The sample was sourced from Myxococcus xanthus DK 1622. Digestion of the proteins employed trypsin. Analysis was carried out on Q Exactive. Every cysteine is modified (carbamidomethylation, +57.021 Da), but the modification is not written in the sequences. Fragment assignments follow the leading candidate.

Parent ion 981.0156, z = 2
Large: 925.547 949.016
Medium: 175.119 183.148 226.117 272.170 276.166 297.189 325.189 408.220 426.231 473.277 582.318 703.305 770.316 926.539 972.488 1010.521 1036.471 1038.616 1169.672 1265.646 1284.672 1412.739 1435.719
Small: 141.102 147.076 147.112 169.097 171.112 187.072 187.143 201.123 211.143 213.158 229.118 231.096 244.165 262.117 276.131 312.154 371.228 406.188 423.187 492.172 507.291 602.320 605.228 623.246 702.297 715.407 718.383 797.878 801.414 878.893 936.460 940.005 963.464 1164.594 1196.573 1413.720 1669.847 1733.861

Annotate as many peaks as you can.
mz,ion
175.12,y1
473.28,y4
602.32,y5
715.41,y6
925.55,y8
1038.62,y9
1169.67,y10
1284.67,y11
1412.74,y12
1733.86,y15
1036.47,b9
1669.85,y15-CH4SO
211.14,b2-NH3
297.19,b3-H2O
972.49,p-NH3 2+

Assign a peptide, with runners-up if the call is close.
KVSSM[+15.9949]QDMIPLLEQVAR (prob. 99%)

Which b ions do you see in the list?
b9.

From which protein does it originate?
Chaperonin GroEL 1 (groEL1, Q1D3Y5), residues 226 to 242.

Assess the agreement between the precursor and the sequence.
The error is +2.3 ppm, given a calculated m/z of 981.0134.